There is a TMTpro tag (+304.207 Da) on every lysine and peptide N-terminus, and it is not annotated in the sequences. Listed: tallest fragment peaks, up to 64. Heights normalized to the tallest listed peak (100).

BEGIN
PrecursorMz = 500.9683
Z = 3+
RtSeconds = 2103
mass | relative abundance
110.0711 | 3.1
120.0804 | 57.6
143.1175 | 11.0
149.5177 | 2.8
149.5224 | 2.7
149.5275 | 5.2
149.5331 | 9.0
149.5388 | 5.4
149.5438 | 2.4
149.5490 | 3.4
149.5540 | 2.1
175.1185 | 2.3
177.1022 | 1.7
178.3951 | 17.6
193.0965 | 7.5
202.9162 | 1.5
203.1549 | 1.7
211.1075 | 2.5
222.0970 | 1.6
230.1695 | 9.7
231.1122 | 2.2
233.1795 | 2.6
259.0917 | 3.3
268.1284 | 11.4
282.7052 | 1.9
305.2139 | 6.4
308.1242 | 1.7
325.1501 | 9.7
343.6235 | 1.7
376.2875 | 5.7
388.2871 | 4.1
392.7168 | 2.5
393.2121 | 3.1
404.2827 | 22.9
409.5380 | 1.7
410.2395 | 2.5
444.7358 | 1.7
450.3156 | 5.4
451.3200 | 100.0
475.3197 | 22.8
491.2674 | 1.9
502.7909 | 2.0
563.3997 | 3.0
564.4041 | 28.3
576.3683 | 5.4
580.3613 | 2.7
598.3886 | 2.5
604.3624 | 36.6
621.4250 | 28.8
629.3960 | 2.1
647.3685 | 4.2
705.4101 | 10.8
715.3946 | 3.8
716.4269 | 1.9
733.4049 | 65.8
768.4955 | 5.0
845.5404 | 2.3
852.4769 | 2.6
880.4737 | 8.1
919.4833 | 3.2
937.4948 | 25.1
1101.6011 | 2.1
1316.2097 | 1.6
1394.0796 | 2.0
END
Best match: VAEEFGIK (confident)
Modifications: only the fixed ones
Monoisotopic mass: 1499.8845 Da
Backbone bonds with an ion: 7 of 7
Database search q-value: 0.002
Source protein: Glutamine synthetase (GLN1, P32288)
Protein's organism: Saccharomyces cerevisiae
Precursor neutral mass: 1499.883 Da
Residues the ladder does not order: none
Ion assignments: y1+ 451.3200 | b4+ 733.4049 | imm(F) 120.0804 | b3+ 604.3624 | y3+ 621.4250 | y2+ 564.4041 | b6+ 937.4948 | b1+ 404.2827 | b2+ 475.3197 | a4+ 705.4101 | b5+ 880.4737 | whole tag 305.2139 | a1+ 376.2875 | a3+ 576.3683 | y4+ 768.4955 | b4-H2O+ 715.3946 | int. EE 259.0917 | b6-H2O+ 919.4833 | a5+ 852.4769 | y2++ 282.7052

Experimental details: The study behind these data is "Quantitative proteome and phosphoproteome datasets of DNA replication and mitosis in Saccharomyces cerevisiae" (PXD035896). The biological source of the sample is Saccharomyces cerevisiae. Conditions of this sample: strain: W303; material: cells; genotype: wild type; medium: YEPD (yeast extract, peptone, glucose); method: TMT isobaric labelling. Digestion: trypsin. Which fragmentation method? HCD.